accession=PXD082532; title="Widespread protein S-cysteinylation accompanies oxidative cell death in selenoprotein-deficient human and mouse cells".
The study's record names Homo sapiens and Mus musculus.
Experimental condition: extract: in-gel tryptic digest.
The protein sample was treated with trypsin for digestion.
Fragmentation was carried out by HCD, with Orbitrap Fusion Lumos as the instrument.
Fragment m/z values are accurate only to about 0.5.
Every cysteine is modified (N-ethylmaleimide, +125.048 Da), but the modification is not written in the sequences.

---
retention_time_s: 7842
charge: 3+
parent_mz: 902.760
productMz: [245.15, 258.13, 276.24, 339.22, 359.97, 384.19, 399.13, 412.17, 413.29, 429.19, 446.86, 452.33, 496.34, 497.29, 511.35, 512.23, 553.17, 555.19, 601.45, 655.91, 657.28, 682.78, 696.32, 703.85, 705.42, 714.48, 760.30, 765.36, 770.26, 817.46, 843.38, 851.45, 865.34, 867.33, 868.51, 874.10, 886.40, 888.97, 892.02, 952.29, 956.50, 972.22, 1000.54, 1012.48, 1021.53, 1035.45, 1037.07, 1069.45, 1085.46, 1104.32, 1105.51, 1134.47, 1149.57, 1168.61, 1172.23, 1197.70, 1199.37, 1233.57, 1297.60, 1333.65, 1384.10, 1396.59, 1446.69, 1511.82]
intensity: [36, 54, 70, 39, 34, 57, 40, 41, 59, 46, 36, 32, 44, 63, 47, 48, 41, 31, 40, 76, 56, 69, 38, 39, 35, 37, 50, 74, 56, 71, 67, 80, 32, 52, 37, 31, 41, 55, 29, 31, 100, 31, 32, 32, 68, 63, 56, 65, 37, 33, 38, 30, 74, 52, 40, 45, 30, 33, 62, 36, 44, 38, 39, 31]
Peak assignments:
817.46: y6
1021.53: y8 +GF
1168.61: y9 +M[Oxidation]
1297.60: y10 +E
1396.59: y11 +V
413.29: b4
657.28: b6 +DE
956.50: b9 +SVI
1069.45: b10 +I
1197.70: b11 +Q
655.91: b12(2+) +L
705.42: b13(2+) +V
770.26: b14(2+) +E
843.38: b8 or b15(2+)
Putative peptide: APMLDESVIIQLVEM[Oxidation]GFPMDACR (confidence 95%)
PTMs: oxidation on M15
Calculated monoisotopic mass: 2705.2573 Da
Bonds covered: 10 of 22
Measured neutral mass: 2705.258 Da
Order not shown by the fragments: A1-L4, D5-E6, S7-I9, G16-F17, P18-R23